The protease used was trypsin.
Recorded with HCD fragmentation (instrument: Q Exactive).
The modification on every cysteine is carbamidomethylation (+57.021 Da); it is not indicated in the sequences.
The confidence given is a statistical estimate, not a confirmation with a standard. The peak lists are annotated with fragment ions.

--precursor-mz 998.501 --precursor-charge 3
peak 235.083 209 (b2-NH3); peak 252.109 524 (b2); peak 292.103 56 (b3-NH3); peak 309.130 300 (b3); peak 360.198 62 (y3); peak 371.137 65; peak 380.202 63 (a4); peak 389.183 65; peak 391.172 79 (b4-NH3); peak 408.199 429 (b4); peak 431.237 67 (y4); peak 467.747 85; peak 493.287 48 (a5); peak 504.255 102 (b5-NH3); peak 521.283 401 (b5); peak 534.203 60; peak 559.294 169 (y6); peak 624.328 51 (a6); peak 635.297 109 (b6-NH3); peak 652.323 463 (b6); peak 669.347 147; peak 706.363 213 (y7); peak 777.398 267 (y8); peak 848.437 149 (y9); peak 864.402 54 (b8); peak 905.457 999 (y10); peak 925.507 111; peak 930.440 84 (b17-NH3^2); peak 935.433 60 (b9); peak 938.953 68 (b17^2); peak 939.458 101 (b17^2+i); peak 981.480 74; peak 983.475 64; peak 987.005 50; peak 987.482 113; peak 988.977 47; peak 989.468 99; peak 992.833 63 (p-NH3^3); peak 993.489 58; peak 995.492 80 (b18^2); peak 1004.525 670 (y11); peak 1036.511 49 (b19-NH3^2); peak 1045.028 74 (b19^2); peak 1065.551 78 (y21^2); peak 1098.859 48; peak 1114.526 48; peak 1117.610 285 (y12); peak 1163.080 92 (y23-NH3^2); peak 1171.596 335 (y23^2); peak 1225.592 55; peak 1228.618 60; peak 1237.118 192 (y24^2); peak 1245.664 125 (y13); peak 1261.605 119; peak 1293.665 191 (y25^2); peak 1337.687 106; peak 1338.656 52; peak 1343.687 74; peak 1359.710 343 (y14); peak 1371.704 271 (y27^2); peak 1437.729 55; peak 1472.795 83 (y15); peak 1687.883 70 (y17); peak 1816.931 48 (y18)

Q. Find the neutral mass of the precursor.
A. Multiplying (m/z − 1.00728) by 3 gives a neutral mass of 2992.481 Da.

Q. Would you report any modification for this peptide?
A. No, nothing to report.

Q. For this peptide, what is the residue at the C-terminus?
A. R, that is, arginine.

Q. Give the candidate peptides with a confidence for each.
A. NHGVIMPDANKENTINQLVGAAFGAAGQR - 99%